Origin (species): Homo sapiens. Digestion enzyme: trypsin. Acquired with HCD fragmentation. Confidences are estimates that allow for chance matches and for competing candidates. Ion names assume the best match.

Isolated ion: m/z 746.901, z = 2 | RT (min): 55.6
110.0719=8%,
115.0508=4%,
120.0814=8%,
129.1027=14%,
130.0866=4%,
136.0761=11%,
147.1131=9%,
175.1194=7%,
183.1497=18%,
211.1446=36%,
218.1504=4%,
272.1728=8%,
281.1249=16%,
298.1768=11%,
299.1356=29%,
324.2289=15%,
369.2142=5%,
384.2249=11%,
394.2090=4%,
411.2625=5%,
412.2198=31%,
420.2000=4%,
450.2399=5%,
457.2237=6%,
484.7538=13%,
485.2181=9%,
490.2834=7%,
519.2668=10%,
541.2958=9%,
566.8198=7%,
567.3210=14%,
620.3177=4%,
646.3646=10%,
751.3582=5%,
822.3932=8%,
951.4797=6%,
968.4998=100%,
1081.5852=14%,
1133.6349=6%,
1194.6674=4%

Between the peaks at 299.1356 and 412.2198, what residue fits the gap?
Gap: 113.0842 | Match: leucine or isoleucine (L/I) | Residue mass: 113.0841

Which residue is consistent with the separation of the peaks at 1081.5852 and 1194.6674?
The observed gap, 113.0822, agrees with the residue mass of leucine or isoleucine (L/I), 113.0841.

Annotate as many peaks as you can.
147.1131  y1
218.1504  y2
450.2399  y4
968.4998  y9
484.7538  y9++
1081.5852  y10
541.2958  y10++
1194.6674  y11
646.3646  y12++
115.0508  b1
299.1356  b3
412.2198  b4
129.1027  y1-H2O
130.0866  y1-NH3
951.4797  y9-NH3
281.1249  b3-H2O
394.2090  b4-H2O
384.2249  a4
183.1497  int(PL-CO)
211.1446  int(PL)
298.1768  int(SPL)
324.2289  int(PLL)
411.2625  int(SPLL)
420.2000  int(PANH)
519.2668  int(PANHV)
620.3177  int(PANHVT)
110.0719  H immonium

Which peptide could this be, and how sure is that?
{"[+43.0058]-ASPLLPANHVTMAK": "very strong"}

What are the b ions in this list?
b1, b3 and b4.

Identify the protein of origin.
Isoleucine--tRNA ligase, mitochondrial (IARS2, Q9NSE4), residues 373 to 386.